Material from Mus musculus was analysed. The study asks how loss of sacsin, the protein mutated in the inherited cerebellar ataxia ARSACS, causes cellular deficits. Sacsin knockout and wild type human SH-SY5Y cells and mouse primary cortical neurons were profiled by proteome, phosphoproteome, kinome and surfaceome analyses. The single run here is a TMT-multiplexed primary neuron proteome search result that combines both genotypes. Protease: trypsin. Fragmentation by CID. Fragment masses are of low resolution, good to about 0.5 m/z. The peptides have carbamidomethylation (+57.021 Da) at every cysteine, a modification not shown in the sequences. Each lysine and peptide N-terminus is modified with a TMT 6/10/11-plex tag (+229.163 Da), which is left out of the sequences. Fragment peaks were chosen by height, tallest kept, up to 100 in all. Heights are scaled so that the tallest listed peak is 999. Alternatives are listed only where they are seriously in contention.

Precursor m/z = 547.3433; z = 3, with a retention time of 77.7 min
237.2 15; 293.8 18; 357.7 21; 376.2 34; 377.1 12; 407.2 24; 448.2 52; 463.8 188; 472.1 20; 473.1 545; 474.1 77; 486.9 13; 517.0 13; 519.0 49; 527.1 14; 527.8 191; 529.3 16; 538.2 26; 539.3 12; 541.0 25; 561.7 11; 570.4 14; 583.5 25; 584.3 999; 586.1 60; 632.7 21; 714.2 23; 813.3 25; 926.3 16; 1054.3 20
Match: NVALDALQLPK (near certain)
Modifications: only the fixed ones
Chemical formula: C69[13C]8H132N16[15N]2O20
Calculated mass: 1639.0074 Da
Mass error: +0.4 ppm
Intensity explained: 87%
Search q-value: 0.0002
Protein match: F-box and leucine-rich repeat protein 18 (Fbxl18, E9PYR1)
Location: 342-352
Peak assignments: 584.3 b9^2+, 473.1 y2, 527.8 b8^2+, 463.8 b7^2+, 474.1 y2 iso1, 586.1 y3, 376.2 y1, 813.3 b6, 407.2 b6^2+, 714.2 y4, 357.7 y4^2+, 632.7 b10^2+, 1054.3 b8, 926.3 b7, 377.1 y1 iso1